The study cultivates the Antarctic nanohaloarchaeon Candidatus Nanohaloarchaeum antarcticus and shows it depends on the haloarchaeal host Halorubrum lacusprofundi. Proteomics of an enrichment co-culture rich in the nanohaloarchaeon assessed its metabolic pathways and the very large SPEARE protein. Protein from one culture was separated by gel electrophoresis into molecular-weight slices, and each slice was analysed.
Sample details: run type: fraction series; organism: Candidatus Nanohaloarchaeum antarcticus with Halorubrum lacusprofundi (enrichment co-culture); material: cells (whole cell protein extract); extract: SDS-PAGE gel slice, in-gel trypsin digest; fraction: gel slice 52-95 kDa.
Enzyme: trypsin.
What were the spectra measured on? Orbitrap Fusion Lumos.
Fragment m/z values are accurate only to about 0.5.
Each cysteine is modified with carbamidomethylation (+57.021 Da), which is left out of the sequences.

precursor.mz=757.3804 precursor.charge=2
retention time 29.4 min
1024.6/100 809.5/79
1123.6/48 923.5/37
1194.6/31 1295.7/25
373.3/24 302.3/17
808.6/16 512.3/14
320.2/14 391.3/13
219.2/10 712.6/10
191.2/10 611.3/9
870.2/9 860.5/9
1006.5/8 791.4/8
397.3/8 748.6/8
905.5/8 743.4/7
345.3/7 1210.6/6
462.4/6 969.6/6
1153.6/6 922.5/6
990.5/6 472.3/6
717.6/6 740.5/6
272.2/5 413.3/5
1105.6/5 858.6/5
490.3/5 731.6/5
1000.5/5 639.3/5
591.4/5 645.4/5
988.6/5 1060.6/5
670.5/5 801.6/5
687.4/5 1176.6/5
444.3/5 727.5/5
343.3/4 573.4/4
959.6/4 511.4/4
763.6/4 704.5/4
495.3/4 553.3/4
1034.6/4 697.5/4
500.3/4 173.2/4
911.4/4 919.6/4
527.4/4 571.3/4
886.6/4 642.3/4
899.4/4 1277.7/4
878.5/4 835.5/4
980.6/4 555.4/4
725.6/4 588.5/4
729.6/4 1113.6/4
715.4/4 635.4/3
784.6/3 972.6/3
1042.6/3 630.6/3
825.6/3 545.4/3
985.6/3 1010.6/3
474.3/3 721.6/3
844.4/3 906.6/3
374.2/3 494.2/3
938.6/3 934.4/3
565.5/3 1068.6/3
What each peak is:
a2	191.2
b2	219.2
b3-H2O	302.3
b3	320.2
b4-H2O	373.3
b4-H2O iso1	374.2
b4	391.3
y3	397.3
b5-H2O	472.3
b5	490.3
y4-NH3	495.3
y4	512.3
b6-H2O	573.4
b6	591.4
y5	611.3
b7-H2O	687.4
b8-H2O	784.6
y7-H2O	791.4
y7	809.5
b9-NH3	886.6
y8-H2O	905.5
y8	923.5
b10-NH3	985.6
y9-H2O	1006.5
y9	1024.6
y10-H2O	1105.6
y10	1123.6
y11	1194.6
y12-H2O	1277.7
y12	1295.7
Sequence: AFTAVTNPTVN[Deamidated]SYK
P(correct): 98%
Modified residues: deamidation on N11
Theoretical neutral mass: 1512.7460 Da
Precursor error: +0.1 ppm
Bonds covered: 9 of 13
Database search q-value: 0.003